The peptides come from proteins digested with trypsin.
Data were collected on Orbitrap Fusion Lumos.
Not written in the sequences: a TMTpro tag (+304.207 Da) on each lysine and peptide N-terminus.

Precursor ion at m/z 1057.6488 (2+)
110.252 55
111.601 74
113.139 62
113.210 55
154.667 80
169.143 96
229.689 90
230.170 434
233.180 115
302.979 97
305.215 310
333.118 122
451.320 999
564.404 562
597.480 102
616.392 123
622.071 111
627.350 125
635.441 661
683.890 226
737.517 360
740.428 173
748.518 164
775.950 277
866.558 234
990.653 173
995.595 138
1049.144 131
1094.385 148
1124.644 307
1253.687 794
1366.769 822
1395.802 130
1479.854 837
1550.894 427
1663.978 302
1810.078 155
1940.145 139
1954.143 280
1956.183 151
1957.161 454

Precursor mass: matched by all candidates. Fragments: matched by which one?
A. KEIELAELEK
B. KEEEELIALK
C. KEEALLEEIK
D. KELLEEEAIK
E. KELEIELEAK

KEEEELIALK, candidate B.

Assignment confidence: 0.99
What each peak is: 305.215: whole tag, 451.320: y1, 564.404: y2, 627.350: b5^2, 635.441: y3, 683.890: b6^2, 737.517: b1, 740.428: b7^2, 748.518: y4, 775.950: b8^2, 866.558: b2, 990.653: y6, 995.595: b3, 1049.144: parent-NH3^2, 1124.644: b4, 1253.687: b5, 1366.769: b6, 1479.854: b7, 1550.894: b8, 1663.978: b9